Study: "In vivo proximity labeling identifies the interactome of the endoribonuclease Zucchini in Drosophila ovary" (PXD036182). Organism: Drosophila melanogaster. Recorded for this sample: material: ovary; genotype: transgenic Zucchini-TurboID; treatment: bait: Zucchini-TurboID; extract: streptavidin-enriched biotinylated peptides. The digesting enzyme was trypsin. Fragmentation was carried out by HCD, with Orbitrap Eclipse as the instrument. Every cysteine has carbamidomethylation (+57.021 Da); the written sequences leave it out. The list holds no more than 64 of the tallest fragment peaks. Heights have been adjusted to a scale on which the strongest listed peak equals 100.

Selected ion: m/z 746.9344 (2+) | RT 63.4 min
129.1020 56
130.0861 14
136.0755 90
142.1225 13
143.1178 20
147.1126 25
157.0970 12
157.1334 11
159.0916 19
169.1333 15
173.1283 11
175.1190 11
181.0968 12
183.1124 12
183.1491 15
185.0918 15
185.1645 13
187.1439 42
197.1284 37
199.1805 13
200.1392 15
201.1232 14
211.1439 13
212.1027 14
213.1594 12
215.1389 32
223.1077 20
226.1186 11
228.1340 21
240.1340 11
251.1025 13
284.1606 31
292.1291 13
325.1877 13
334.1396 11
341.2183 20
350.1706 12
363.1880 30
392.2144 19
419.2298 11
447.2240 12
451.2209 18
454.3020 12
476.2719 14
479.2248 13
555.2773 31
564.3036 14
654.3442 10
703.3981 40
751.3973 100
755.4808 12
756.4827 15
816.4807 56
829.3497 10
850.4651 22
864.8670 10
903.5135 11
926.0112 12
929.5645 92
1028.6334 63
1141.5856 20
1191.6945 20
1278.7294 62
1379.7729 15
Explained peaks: {"929.5645": "y8", "136.0755": "imm(Y)", "1028.6334": "y9", "1278.7294": "y11", "129.1020": "y1-H2O", "816.4807": "y7", "187.1439": "a2", "703.3981": "y6", "197.1284": "b2-H2O", "215.1389": "b2", "284.1606": "b3-H2O", "363.1880": "y3", "147.1126": "y1", "228.1340": "internal-IN", "223.1077": "internal-SY-CO", "341.2183": "internal-LIN", "1191.6945": "y10", "451.2209": "internal-TSYV", "200.1392": "internal-IN-CO", "1379.7729": "y12", "476.2719": "y4", "201.1232": "internal-LS", "130.0861": "y1-NH3", "564.3036": "b5", "251.1025": "internal-SY", "185.1645": "internal-VL-CO", "213.1594": "internal-VL", "183.1124": "internal-LS-H2O", "447.2240": "b4-H2O", "454.3020": "internal-LINI", "350.1706": "internal-SYV", "173.1283": "internal-LS-CO"}
Sequence: ITSYVLINILSEK 0.99
Molecular formula: C69H117N15O21 | Precursor mass error: -0.4 ppm | Intensity explained: 64% | Backbone bonds with an ion: 10 of 12 | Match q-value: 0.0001 | Protein match: Lethal (3) 80Fj, isoform A (l(3)80Fj, Q7PLL6) | Protein positions: 2467-2479 | Organism: Drosophila melanogaster | Neutral mass: 1491.854 Da | Order not fixed by the main ion series: N8-I9, S11-E12